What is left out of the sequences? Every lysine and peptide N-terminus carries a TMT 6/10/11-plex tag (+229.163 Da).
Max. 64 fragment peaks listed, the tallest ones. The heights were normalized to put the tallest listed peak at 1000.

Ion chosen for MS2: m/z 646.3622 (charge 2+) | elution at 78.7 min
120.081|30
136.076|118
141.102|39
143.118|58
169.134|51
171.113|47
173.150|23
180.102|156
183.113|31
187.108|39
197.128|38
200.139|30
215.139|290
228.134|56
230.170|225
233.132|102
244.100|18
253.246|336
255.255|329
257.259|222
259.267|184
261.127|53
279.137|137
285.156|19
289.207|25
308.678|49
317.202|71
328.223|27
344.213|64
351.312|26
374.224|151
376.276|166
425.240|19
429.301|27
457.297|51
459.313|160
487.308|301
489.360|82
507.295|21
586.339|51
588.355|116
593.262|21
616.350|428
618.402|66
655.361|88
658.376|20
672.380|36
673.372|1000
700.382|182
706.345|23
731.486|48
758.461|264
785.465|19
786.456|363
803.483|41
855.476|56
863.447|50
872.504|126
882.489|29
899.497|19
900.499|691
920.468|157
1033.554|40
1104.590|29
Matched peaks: 279.14 is y2 +M(ox)L; 317.20 is b1 +S; 374.22 is b2 +G; 487.31 is b3 +L; 616.35 is b4 +E; 673.37 is b5 +G; 786.46 is b6 +L; 900.50 is b7 +N; 215.14 is y2-CH4SO; 261.13 is y2-H2O; 328.22 is y3-CH4SO; 655.36 is b5-H2O; 882.49 is b7-H2O; 289.21 is a1; 459.31 is a3; 588.36 is a4; 758.46 is a6; 872.50 is a7; 143.12 is int. GL-CO; 171.11 is int. GL; 200.14 is int. LN-CO; 228.13 is int. LN; 285.16 is int. GLN; 230.17 is cleaved tag
Likeliest peptide: SGLEGLNLM(ox)L (confidence 0.99)
Modifications: oxidation on M9 | Elemental formula: C53[13C]4H99N12[15N]O18S | Monoisotopic mass: 1290.7056 Da | Precursor error: +3.3 ppm | Explained intensity: 61% | Bond coverage: 8 of 9 | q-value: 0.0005 | Protein match: p54 protein (p54, O49927) | Protein's organism: Pisum sativum | Observed mass: 1290.710 Da | Termini: one end was not made by the enzyme | Order not shown by the fragments: M9-L10

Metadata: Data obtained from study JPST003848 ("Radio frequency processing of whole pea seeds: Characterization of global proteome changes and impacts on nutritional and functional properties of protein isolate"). Biological source: Lathyrus oleraceus subsp. oleraceus. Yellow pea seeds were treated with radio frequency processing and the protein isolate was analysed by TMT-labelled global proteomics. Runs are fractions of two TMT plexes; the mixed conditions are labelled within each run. Experimental condition: material: seed protein isolate. enzyme=trypsin. Spectra from Q Exactive.